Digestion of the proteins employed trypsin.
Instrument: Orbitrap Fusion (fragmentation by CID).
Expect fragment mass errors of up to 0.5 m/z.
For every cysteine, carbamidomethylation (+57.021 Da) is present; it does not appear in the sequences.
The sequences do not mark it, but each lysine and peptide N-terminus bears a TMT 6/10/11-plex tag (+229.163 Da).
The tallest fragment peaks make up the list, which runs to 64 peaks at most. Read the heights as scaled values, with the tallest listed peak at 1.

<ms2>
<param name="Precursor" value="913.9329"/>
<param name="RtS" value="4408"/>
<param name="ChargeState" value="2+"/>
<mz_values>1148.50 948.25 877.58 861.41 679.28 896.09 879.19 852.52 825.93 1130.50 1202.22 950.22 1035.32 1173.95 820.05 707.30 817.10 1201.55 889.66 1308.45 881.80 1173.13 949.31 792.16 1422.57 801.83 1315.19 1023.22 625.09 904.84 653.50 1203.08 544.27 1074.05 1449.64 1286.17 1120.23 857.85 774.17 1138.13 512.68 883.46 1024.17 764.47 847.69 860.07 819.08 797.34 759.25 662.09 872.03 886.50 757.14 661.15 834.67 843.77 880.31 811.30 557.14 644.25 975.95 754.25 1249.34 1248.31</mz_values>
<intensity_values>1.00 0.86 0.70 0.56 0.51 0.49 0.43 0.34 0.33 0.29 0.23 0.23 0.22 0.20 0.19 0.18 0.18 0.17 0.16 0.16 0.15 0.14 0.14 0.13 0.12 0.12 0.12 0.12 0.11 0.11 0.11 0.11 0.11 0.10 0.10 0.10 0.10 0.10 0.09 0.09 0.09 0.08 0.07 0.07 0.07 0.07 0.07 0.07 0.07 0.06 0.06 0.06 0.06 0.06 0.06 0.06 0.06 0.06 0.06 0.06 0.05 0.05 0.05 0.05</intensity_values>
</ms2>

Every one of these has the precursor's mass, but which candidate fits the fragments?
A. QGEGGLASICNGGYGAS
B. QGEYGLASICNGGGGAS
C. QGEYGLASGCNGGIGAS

B
Tally of matched b and y ions: 3 for A, 14 for B and 10 for C.

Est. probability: 99%
Explained peaks: 544.27 [b3] | 661.15 [y8-H2O] | 662.09 [y8-NH3] | 679.28 [y8] | 707.30 [b4] | 774.17 [y9-H2O] | 792.16 [y9] | 879.19 [y10] | 880.31 [y10 13C] | 904.84 [precursor-H2O^2] | 948.25 [b7] | 949.31 [b7 13C] | 950.22 [y11] | 1035.32 [b8] | 1120.23 [y13] | 1130.50 [b9-H2O] | 1148.50 [b9] | 1308.45 [b10] | 1422.57 [b11]